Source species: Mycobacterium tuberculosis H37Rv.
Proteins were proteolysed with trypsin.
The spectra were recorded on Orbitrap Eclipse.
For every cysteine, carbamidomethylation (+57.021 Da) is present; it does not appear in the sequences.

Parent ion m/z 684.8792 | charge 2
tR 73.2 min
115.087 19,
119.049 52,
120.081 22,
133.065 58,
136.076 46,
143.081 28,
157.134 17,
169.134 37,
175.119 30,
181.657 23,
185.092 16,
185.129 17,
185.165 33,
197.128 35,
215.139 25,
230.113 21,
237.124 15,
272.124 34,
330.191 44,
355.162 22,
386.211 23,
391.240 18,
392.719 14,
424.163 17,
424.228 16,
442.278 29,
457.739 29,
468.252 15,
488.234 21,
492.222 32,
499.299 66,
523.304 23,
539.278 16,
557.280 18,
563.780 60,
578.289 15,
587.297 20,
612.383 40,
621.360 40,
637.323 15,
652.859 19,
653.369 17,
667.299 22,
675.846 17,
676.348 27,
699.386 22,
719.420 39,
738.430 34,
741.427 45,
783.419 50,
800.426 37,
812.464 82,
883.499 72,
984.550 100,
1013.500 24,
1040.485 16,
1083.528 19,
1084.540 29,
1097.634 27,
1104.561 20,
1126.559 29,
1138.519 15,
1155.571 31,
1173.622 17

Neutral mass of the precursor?
The neutral mass is 1367.744 Da, from (m/z − 1.00728) × 2.

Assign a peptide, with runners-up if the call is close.
AAELTAAELGPAVR 99%

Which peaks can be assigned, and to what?
115.087	a2+
143.081	b2+
175.119	y1+
272.124	b3+
442.278	y4+
499.299	y5+
539.278	b6-H2O+
612.383	y6+
741.427	y7+
812.464	y8+
883.499	y9+
984.550	y10+
1097.634	y11+
Looks chimeric with: PEQHPPITETTTGAASNGCPVVGHM[Oxidation]K (4+, m/z 683.83): b3+ 355.162, b4+ 492.222, y5+ 587.297, y7+ 783.419